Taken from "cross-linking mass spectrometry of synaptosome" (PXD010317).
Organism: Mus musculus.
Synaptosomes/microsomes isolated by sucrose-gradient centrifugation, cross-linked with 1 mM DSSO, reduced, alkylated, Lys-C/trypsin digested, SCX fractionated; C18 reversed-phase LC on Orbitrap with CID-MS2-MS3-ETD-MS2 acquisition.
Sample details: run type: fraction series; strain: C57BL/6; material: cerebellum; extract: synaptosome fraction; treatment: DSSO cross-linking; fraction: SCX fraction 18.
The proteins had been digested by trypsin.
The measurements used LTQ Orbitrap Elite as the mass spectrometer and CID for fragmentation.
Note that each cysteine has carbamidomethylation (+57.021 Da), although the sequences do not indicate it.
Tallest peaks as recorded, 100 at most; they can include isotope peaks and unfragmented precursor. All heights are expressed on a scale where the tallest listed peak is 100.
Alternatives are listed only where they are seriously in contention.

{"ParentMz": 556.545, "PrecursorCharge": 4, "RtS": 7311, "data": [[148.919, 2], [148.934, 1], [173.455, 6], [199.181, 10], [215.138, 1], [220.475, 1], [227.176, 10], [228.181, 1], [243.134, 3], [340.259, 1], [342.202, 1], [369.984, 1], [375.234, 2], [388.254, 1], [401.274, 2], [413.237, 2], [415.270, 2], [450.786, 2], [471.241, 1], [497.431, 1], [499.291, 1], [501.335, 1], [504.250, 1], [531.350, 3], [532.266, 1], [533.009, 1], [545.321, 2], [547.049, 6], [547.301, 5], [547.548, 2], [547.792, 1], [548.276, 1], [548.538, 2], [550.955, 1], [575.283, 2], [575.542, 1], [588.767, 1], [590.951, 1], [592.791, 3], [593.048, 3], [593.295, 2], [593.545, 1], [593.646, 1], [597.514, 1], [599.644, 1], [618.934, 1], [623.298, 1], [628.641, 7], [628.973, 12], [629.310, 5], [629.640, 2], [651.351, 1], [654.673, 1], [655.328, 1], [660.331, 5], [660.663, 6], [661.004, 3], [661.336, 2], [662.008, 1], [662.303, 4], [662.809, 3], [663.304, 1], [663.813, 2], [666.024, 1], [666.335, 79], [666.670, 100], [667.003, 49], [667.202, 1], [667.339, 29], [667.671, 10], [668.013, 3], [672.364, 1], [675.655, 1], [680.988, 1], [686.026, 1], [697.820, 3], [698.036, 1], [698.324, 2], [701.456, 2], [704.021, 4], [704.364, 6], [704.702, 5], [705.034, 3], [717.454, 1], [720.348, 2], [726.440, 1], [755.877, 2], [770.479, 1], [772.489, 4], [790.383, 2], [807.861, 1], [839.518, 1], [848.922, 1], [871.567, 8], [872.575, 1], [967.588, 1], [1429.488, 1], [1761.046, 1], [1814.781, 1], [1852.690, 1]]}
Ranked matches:
#1 LLLLRGYAFN(+0.98)HSADFETVR | 0.90
Modifications: deamidation on N10
Calculated monoisotopic mass: 2222.1484 Da
Share of listed intensity explained: 68%
Peak assignments: 199.181 a_2 | 227.176 b_2 | 228.181 b_2 iso1 | 340.259 b_3 | 375.234 y_3 | 415.270 b_7++ | 450.786 b_8++ | 588.767 y_10++ | 590.951 y_15+++ | 628.641 y_16+++ | 628.973 y_16+++ iso1 | 629.310 y_16+++ iso2 | 629.640 y_16+++ iso3 | 651.351 y_5 | 662.303 y_11++ | 662.809 y_11++ iso1 | 666.335 y_17+++ | 666.670 y_17+++ iso1 | 667.003 y_17+++ iso2 | 667.339 y_17+++ iso3 | 697.820 y_12++ | 698.324 y_12++ iso1 | 704.021 y_18+++ | 807.861 y_14++